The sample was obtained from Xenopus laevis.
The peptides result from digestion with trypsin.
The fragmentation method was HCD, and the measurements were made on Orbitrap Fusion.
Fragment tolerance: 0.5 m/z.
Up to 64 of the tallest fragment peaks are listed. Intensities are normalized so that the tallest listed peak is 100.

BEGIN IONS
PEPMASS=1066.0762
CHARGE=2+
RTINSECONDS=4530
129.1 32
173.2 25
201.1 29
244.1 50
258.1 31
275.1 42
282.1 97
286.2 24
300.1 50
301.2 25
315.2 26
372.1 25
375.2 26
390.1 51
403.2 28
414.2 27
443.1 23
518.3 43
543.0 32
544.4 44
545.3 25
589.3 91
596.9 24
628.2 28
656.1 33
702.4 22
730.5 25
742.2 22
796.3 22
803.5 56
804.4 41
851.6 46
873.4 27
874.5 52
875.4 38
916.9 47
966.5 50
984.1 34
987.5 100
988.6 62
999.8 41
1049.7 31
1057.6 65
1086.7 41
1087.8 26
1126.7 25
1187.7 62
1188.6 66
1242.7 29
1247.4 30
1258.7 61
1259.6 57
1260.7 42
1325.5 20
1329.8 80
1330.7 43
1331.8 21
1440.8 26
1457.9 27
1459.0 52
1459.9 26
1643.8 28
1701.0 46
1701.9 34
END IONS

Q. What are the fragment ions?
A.
275.1	y2 +QK
390.1	y3 +D
518.3	y4 +K
589.3	y5 +A
702.4	y6 +I
803.5	y7 +T
874.5	y8 +A
987.5	y9 +L
1086.7	y10 +V
1187.7	y11 +T
1258.7	y12 +A
1329.8	y13 +A
1457.9	y14 +Q
1643.8	y16 +GE
1701.0	y17 +G
966.5	y19 2+ +VM
201.1	b2 +IS
300.1	b3 +V
545.3	b6 +MGG
873.4	b9 +EQA
129.1	y1-H2O
372.1	y3-H2O
1440.8	y14-NH3
282.1	b3-H2O
414.2	b4-NH3
1126.7	b12-H2O
173.2	a2
403.2	a4
875.4	y8 isotope
988.6	y9 isotope
1087.8	y10 isotope
1259.6	y12 isotope
1330.7	y13 isotope
1701.9	y17 isotope

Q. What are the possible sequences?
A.
1. ISVMGGEQAATVLATIAKDQK [99%]

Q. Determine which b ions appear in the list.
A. b2, b3, b6 and b9.

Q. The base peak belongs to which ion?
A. The signal at m/z 987.5 corresponds to y9, namely the last 9 residues (LATIAKDQK), charge 1+.

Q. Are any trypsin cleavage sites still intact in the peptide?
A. Cleavage was missed after K18, for a total of 1.

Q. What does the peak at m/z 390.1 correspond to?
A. At m/z 390.1: y3, corresponding to the last 3 residues (DQK), charge 1+.